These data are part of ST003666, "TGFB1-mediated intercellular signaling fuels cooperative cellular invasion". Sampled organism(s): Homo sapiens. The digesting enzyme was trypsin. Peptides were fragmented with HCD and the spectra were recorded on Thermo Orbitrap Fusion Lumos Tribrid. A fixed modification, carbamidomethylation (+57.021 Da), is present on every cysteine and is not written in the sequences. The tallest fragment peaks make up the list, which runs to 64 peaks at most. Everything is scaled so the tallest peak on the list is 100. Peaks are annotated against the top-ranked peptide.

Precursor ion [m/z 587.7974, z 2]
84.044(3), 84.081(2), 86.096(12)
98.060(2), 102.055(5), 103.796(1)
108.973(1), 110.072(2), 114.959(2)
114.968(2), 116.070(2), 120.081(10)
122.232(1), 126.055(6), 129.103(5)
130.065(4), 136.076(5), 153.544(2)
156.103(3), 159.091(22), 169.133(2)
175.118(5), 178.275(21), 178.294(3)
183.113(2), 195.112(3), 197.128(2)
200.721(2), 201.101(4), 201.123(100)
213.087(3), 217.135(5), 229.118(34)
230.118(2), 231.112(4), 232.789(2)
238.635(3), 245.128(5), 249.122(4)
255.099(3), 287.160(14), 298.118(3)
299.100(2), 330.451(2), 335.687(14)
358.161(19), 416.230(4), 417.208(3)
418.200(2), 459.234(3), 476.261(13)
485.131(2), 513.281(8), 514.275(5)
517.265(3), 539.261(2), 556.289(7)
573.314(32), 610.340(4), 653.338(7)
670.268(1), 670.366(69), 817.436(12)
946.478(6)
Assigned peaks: a2 201.123, y6 670.366, b2 229.118, y5 573.314, b3 358.161, y6++ 335.687, y5++ 287.160, y4 476.261, y7 817.436, Imm-L/I 86.096, Imm-F 120.081, y5-NH3 556.289, y6-NH3 653.338, y8 946.478, Imm-E 102.055, int(FP-CO) 217.135, y1 175.118, int(FP) 245.128, Imm-E-H2O 84.044, y4-NH3 459.234, int(PP) 195.112
Candidates, best first:
1) DIEFPPPFGR 0.99
Modified residues: none
Chemical formula: C56H79N13O15
Calculated mass: 1173.5819 Da
Mass error: -1.4 ppm
Explained intensity: 70%
Bonds covered: 6 of 9
Taxon: Homo sapiens
Neutral mass: 1173.580 Da